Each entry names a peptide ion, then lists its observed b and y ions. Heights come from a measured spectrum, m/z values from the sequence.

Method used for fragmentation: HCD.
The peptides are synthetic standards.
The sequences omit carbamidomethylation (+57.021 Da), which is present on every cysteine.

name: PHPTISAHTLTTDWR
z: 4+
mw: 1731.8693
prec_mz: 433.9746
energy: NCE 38
peaks:
  892.452: 5  # y7
  791.405: 4  # y6
  704.373: 3  # b7
  678.321: 4  # y5
  577.273: 5  # y4
  476.225: 12  # y3
  471.743: 1  # b9++
  434.226: 3  # y11+++
  433.219: 9  # b4
  421.219: 3  # b8++
  361.198: 100  # y2
  332.172: 2  # b3
  235.119: 92  # b2
  217.113: 2  # b4++
  175.119: 21  # y1

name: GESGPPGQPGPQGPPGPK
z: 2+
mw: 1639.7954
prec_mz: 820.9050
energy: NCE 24
peaks:
  1310.685: 3  # y14
  1213.632: 10  # y13
  1146.517: 2  # b13
  1116.580: 5  # y12
  1089.496: 3  # b12
  1059.558: 3  # y11
  931.500: 100  # y10
  864.385: 2  # b10
  834.447: 4  # y9
  777.425: 3  # y8
  727.873: 15  # y16++
  710.310: 45  # b8
  684.357: 21  # y15++
  655.846: 69  # y14++
  582.252: 4  # b7
  552.314: 6  # y6
  525.230: 2  # b6
  495.293: 4  # y5
  428.178: 3  # b5
  398.240: 1  # y4
  331.125: 1  # b4
  244.166: 1  # y2

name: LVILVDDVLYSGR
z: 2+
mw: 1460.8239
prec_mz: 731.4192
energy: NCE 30
peaks:
  1249.679: 41  # y11
  1136.595: 64  # y10
  1023.511: 95  # y9
  924.442: 86  # y8
  867.519: 2  # b8
  809.415: 24  # y7
  768.450: 5  # b7
  694.388: 19  # y6
  625.343: 3  # y11++
  595.320: 24  # y5
  568.801: 1  # y10++
  538.396: 4  # b5
  482.236: 25  # y4
  439.328: 24  # b4
  326.244: 82  # b3
  319.172: 13  # y3
  232.140: 4  # y2
  213.160: 100  # b2
  175.119: 3  # y1

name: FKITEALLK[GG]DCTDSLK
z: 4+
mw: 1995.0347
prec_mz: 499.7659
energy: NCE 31
peaks:
  1193.583: 4  # y9
  1080.499: 15  # y8
  838.361: 57  # y7
  803.466: 19  # b7
  723.334: 19  # y6
  690.382: 53  # b6
  689.356: 7  # y11++
  653.837: 18  # y10++
  619.345: 20  # b5
  617.317: 4  # b15+++
  597.295: 100  # y9++
  563.304: 22  # y5
  540.753: 64  # y8++
  490.302: 7  # b4
  462.256: 21  # y4
  402.237: 3  # b7++
  389.255: 8  # b3
  347.229: 15  # y3
  345.695: 10  # b6++
  310.176: 5  # b5++
  282.155: 2  # y5++
  276.171: 8  # b2
  260.197: 8  # y2
  245.655: 2  # b4++
  147.113: 21  # y1

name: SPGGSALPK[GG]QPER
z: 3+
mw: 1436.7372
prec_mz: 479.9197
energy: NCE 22
peaks:
  909.479: 3  # b9
  868.464: 19  # y6
  771.411: 5  # y5
  675.860: 2  # y12++
  667.341: 1  # b8
  632.320: 1  # b12++
  627.333: 17  # y11++
  598.823: 3  # y10++
  570.288: 35  # b7
  529.273: 19  # y4
  519.272: 7  # b10++
  491.277: 6  # y7++
  457.204: 13  # b6
  455.243: 6  # b9++
  434.735: 100  # y6++
  401.214: 41  # y3
  386.209: 3  # y5++
  386.167: 1  # b5
  299.135: 2  # b4
  265.140: 2  # y4++
  242.114: 2  # b3
  201.111: 2  # y3++
  185.092: 7  # b2
  175.119: 4  # y1

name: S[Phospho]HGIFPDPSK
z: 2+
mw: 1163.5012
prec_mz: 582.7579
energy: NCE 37
peaks:
  860.451: 11  # y8
  834.318: 3  # b7
  803.430: 4  # y7
  690.346: 9  # y6
  543.277: 16  # y5
  475.170: 9  # b4
  446.225: 3  # y4
  362.086: 7  # b3
  360.149: 11  # b6++
  331.198: 100  # y3
  305.065: 9  # b2
  234.145: 38  # y2
  147.113: 36  # y1

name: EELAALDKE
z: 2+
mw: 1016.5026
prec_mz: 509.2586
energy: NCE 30
peaks:
  888.467: 3  # y8
  759.425: 46  # y7
  646.341: 91  # y6
  627.335: 1  # b6
  575.304: 100  # y5
  514.251: 3  # b5
  504.266: 56  # y4
  443.214: 3  # b4
  391.182: 45  # y3
  380.216: 4  # y7++
  372.177: 12  # b3
  323.674: 2  # y6++
  288.155: 2  # y5++
  276.155: 39  # y2
  259.092: 56  # b2
  148.060: 31  # y1

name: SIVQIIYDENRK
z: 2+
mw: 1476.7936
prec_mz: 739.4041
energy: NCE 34
peaks:
  1277.685: 18  # y10
  1178.616: 37  # y9
  1050.558: 74  # y8
  937.474: 100  # y7
  824.390: 71  # y6
  661.326: 20  # y5
  654.419: 1  # b6
  639.346: 8  # y10++
  589.812: 4  # y9++
  546.299: 29  # y4
  541.334: 9  # b5
  525.783: 4  # y8++
  469.241: 3  # y7++
  428.250: 21  # b4
  417.257: 15  # y3
  412.698: 4  # y6++
  303.214: 6  # y2
  300.192: 24  # b3
  201.123: 76  # b2
  147.113: 3  # y1